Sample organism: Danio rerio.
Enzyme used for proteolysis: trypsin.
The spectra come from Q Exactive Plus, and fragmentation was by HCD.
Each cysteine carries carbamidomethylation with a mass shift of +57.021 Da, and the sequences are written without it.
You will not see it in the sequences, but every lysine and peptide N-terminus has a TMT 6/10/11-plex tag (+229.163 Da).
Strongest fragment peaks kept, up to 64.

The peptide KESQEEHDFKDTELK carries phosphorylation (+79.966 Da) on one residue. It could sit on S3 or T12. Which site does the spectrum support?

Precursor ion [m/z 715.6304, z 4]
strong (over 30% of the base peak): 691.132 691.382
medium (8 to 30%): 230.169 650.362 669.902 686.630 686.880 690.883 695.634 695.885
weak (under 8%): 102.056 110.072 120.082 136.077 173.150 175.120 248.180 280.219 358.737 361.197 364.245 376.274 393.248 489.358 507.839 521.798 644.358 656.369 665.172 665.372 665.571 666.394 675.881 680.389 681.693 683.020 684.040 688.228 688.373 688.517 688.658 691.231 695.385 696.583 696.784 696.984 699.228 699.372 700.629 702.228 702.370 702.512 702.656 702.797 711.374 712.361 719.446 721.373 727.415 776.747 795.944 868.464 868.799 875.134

Site: S3. Peptide: KES(+79.97)QEEHDFKDTELK. S3, not T12, is consistent with y7++ at 669.902, y4 at 719.446 and y9++ at 795.944.

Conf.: secure
Fragment annotation: [(102.056, "imm E"), (110.072, "imm H"), (120.082, "imm F"), (230.169, "whole tag"), (358.737, "b2++"), (376.274, "y1"), (393.248, "b3-H3PO4++"), (489.358, "y2"), (521.798, "b5-H3PO4++"), (669.902, "y7++"), (691.132, "prec-H3PO4++++"), (691.382, "prec-H3PO4++++ M+1"), (711.374, "prec-NH3++++"), (712.361, "b8-H3PO4++"), (719.446, "y4"), (727.415, "y8++"), (795.944, "y9++")]